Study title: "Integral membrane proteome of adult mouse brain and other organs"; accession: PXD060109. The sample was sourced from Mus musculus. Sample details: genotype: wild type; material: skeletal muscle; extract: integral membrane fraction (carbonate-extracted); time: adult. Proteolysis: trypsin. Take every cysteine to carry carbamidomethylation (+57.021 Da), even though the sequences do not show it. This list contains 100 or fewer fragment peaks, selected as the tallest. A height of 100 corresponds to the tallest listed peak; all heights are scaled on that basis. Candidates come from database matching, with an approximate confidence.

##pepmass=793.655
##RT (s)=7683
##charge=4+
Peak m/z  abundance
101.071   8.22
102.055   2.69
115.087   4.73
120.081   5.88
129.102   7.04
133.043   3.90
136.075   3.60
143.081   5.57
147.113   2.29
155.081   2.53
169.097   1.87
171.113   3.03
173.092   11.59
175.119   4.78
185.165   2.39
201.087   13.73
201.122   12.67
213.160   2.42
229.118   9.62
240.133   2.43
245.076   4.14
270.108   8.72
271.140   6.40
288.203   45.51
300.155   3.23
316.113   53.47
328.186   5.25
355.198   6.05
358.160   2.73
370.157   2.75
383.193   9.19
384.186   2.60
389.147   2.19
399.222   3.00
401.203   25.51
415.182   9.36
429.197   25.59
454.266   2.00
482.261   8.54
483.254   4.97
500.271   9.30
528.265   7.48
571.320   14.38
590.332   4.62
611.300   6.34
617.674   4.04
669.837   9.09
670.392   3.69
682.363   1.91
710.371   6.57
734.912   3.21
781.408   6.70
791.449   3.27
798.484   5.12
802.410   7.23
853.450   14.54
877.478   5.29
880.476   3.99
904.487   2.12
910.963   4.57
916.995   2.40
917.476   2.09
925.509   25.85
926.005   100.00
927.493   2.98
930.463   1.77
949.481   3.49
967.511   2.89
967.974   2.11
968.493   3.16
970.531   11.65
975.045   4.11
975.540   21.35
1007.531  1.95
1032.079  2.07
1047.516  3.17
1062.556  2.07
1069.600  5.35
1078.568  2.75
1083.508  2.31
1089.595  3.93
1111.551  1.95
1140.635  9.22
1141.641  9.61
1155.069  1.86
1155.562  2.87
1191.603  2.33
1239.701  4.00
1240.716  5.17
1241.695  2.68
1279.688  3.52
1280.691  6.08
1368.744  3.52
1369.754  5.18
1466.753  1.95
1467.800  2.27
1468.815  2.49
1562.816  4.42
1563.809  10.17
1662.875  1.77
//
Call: AAQIGAHTLSGACLDPAAFKELFPDWKEK, highly likely
Modified residues: only the fixed ones
Formula: C144H219N37O42S
Matched intensity: 14%
Bond coverage: 16 of 28
From protein: Electron transfer flavoprotein-ubiquinone oxidoreductase, mitochondrial (Etfdh, Q921G7)
Residues: 105-133
Precursor neutral mass: 3170.591 Da
Order not fixed by the main ion series: I4-L9, P16-A18, F19-K20, P24-D25, W26-E28
Annotation: 101.071 -> imm(Q), 102.055 -> imm(E), 115.087 -> a2, 120.081 -> imm(F), 129.102 -> y1-H2O, 133.043 -> imm(C(cam)), 143.081 -> b2, 147.113 -> y1, 271.140 -> b3, 590.332 -> y4, 802.410 -> y6, 853.450 -> y14²⁺, 910.963 -> y15²⁺, 949.481 -> y7, 967.511 -> y16²⁺, 1007.531 -> b11, 1047.516 -> y17²⁺, 1062.556 -> y8, 1078.568 -> b12, 1111.551 -> y19²⁺, 1155.069 -> y20²⁺, 1155.562 -> y20²⁺ M+1, 1191.603 -> y9, 1466.753 -> y11